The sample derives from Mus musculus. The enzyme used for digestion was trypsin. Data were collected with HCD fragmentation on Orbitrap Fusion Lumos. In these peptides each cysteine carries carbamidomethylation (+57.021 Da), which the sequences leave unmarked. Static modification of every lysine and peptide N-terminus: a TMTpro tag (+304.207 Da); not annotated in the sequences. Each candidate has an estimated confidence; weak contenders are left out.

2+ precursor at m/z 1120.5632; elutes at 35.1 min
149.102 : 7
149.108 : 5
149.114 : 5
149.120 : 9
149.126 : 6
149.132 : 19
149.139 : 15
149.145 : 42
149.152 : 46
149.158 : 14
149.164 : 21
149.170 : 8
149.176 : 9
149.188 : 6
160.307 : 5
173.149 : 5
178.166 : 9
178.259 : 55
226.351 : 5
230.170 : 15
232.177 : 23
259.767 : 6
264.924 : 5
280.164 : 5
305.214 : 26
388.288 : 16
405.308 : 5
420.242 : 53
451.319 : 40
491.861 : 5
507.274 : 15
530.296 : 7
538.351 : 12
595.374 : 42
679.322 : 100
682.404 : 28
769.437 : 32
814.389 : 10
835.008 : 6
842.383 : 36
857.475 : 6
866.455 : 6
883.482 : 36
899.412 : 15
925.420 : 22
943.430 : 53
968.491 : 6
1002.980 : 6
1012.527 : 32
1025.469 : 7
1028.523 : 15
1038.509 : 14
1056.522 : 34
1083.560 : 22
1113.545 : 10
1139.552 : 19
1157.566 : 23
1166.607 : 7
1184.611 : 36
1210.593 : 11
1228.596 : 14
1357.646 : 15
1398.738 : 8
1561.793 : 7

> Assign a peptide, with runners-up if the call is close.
{"DSGDYTITAENSSGSK": "99%"}

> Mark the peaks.
- tag ion, 305.214
- b_1, 420.242
- y_1, 451.319
- b_2, 507.274
- y_2, 538.351
- y_3, 595.374
- b_4, 679.322
- y_4, 682.404
- y_5, 769.437
- a_5, 814.389
- b_5, 842.383
- y_6-NH3, 866.455
- y_6, 883.482
- b_6-H2O, 925.420
- b_6, 943.430
- y_7, 1012.527
- a_7, 1028.523
- b_7-H2O, 1038.509
- b_7, 1056.522
- y_8, 1083.560
- b_8-H2O, 1139.552
- b_8, 1157.566
- y_9-H2O, 1166.607
- y_9, 1184.611
- b_9-H2O, 1210.593
- b_9, 1228.596
- b_10, 1357.646
- y_11, 1398.738
- y_12, 1561.793